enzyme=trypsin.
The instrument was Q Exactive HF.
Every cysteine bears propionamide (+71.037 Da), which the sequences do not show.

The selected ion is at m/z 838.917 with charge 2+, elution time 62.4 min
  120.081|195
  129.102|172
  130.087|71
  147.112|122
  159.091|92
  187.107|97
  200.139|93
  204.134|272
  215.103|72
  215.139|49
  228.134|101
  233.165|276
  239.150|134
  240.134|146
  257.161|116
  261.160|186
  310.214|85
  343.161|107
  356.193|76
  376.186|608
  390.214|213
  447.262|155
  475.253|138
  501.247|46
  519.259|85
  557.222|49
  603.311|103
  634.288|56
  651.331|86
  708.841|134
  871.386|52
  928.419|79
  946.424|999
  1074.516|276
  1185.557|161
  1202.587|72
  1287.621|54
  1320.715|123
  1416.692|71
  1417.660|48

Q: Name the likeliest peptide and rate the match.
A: {"FLDVQKPSQDEWGK": "99%"}

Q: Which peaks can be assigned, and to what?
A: 946.424 is y8, 376.186 is b3, 1074.516 is y9, 233.165 is a2, 204.134 is y2, 390.214 is y3, 120.081 is immonium F, 261.160 is b2, 129.102 is y1-H2O, 1185.557 is y10-NH3, 447.262 is a4, 475.253 is b4, 708.841 is y12++, 147.112 is y1, 257.161 is internal QK, 343.161 is internal DVQ, 603.311 is b5, 228.134 is internal VQ, 187.107 is y2-NH3, 200.139 is internal VQ-CO, 159.091 is immonium W, 651.331 is y11++, 519.259 is y4, 928.419 is y8-H2O, 1202.587 is y10, 215.103 is internal DV, 1416.692 is y12, 130.087 is y1-NH3, 634.288 is y5, 1287.621 is b11, 557.222 is internal PSQDE, 501.247 is y4-H2O

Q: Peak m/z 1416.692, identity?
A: The signal at m/z 1416.692 corresponds to y12, namely the last 12 residues (DVQKPSQDEWGK), charge 1+.